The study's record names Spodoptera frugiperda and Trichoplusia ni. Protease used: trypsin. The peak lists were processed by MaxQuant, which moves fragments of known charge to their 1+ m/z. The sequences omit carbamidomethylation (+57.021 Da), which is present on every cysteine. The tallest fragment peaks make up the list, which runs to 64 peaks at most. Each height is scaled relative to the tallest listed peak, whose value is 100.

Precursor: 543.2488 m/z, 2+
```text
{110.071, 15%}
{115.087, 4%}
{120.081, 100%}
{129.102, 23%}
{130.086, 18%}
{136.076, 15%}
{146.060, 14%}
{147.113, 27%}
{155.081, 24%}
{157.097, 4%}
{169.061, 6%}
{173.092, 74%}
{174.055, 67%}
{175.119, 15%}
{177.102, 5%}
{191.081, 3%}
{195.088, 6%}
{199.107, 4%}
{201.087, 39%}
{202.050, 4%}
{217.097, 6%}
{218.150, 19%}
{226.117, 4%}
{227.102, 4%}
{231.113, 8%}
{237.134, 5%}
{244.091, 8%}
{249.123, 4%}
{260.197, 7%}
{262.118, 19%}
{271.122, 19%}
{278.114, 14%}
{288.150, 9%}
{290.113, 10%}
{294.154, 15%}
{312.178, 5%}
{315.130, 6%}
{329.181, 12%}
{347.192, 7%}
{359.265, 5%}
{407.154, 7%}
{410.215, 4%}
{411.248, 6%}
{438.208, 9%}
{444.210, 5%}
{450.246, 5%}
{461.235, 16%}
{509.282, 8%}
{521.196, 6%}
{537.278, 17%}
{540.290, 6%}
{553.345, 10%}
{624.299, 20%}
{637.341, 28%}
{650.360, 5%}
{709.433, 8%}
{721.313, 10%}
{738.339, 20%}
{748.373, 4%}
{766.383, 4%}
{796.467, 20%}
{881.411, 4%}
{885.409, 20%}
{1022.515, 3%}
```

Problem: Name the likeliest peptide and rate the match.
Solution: {"AEFNYNEAK": "99%"}

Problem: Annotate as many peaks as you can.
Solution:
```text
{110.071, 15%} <unknown>
{115.087, 4%} <unknown>
{120.081, 100%} <imm F>
{129.102, 23%} <y1-H2O+>
{130.086, 18%} <y1-NH3+>
{136.076, 15%} <imm Y>
{146.060, 14%} <unknown>
{147.113, 27%} <y1+>
{155.081, 24%} <unknown>
{157.097, 4%} <unknown>
{169.061, 6%} <unknown>
{173.092, 74%} <a2+>
{174.055, 67%} <unknown>
{175.119, 15%} <unknown>
{177.102, 5%} <unknown>
{191.081, 3%} <unknown>
{195.088, 6%} <unknown>
{199.107, 4%} <unknown>
{201.087, 39%} <b2+>
{202.050, 4%} <unknown>
{217.097, 6%} <unknown>
{218.150, 19%} <y2+>
{226.117, 4%} <unknown>
{227.102, 4%} <unknown>
{231.113, 8%} <unknown>
{237.134, 5%} <unknown>
{244.091, 8%} <internal NE>
{249.123, 4%} <unknown>
{260.197, 7%} <unknown>
{262.118, 19%} <internal FN>
{271.122, 19%} <unknown>
{278.114, 14%} <internal NY>
{288.150, 9%} <unknown>
{290.113, 10%} <unknown>
{294.154, 15%} <unknown>
{312.178, 5%} <unknown>
{315.130, 6%} <internal NEA>
{329.181, 12%} <y3-H2O+>
{347.192, 7%} <y3+>
{359.265, 5%} <unknown>
{407.154, 7%} <internal YNE>
{410.215, 4%} <unknown>
{411.248, 6%} <unknown>
{438.208, 9%} <unknown>
{444.210, 5%} <y4-NH3+>
{450.246, 5%} <unknown>
{461.235, 16%} <y4+>
{509.282, 8%} <unknown>
{521.196, 6%} <internal NYNE>
{537.278, 17%} <unknown>
{540.290, 6%} <unknown>
{553.345, 10%} <unknown>
{624.299, 20%} <y5+>
{637.341, 28%} <unknown>
{650.360, 5%} <unknown>
{709.433, 8%} <unknown>
{721.313, 10%} <y6-NH3+>
{738.339, 20%} <y6+>
{748.373, 4%} <unknown>
{766.383, 4%} <unknown>
{796.467, 20%} <unknown>
{881.411, 4%} <unknown>
{885.409, 20%} <y7+>
{1022.515, 3%} <unknown>
```

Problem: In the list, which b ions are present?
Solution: b2.

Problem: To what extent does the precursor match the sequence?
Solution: The calculated m/z comes out at 543.2485, for an error of +0.5 ppm.

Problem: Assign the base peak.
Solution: For m/z 120.081, the assignment is imm F: the immonium ion of phenylalanine.